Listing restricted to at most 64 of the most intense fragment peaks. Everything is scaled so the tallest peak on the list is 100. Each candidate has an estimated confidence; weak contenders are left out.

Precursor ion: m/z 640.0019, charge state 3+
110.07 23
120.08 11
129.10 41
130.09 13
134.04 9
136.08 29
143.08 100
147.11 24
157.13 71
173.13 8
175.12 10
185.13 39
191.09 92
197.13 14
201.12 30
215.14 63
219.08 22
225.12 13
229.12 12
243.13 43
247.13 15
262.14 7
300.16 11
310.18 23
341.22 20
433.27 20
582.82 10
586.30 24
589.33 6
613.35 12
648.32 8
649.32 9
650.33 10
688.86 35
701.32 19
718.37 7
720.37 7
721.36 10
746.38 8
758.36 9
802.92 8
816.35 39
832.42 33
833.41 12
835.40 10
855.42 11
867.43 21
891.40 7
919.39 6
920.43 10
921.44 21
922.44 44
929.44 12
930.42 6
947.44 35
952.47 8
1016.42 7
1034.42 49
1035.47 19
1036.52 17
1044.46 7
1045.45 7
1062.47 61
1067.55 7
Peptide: ALEIDPDNRDVKLEYK
Reliability: good, 90%
Mods: none
Chemical formula: C84H136N22O29
Theoretical neutral mass: 1916.9844 Da
Precursor mass error: -0.3 ppm
Matched intensity: 23%
Cleavages seen: 7 of 15
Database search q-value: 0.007
Precursor neutral mass: 1916.984 Da
Order not fixed by the main ion series: A1-L2, P6-D7, N8-E14
Annotation: 147.11 = y1 | 310.18 = y2 | 582.82 = y9^2 | 688.86 = y11^2 | 746.38 = y12^2 | 802.92 = y13^2 | 867.43 = y14^2 | 185.13 = b2 | 129.10 = y1-18 | 130.09 = y1-17 | 157.13 = a2 | 136.08 = imm(Y)

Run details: Digestion enzyme: trypsin. Fragmentation type: HCD.